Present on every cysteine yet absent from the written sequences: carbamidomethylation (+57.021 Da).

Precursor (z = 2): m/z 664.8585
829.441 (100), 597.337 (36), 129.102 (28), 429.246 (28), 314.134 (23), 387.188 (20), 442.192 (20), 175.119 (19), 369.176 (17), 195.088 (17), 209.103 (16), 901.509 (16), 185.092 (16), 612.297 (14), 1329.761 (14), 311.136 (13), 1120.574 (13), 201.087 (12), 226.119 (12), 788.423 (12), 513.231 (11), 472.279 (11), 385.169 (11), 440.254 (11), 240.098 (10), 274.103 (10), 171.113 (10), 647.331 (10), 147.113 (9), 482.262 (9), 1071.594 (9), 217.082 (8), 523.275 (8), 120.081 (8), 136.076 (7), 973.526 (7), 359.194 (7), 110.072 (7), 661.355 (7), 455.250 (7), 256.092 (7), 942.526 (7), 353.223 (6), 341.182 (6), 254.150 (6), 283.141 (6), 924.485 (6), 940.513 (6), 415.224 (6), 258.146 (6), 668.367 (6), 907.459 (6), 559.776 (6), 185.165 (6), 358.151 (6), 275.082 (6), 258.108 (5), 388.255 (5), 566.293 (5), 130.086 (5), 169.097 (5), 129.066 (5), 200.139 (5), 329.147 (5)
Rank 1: LGSELPASADAVAK
Confidence in the match: 99%
Mods: none | Formula: C57H97N15O21 | Source protein: Tudor domain-containing protein (LOC100826424, I1GZ00) | Position in protein: 14-27 | Taxon: Brachypodium distachyon | Observed mass: 1327.702 Da
Fragment annotation:
y1-18 129.102
y1-17 130.086
y1 147.113
b2 171.113
y2-18 200.139
int. GSE-18 256.092
int. ADA 258.108
b3 258.146
int. GSE 274.103
a4 359.194
b4-18 369.176
b4 387.188
y4 388.255
y9^2 415.224
int. PASAD 442.192
b5-18 482.262
int. PASADA 513.231
y7 661.355
b7 668.367
y9 829.441
y10 942.526

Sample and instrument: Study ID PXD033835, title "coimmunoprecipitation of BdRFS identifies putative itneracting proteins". The material is from Brachypodium distachyon. Experimental condition: material: leaf; health: healthy; extract: co-immunoprecipitation eluate, in-gel trypsin digest. The sample was digested using trypsin. What were the spectra measured on? Q Exactive HF. Note that fragments of known charge are reported as if singly charged.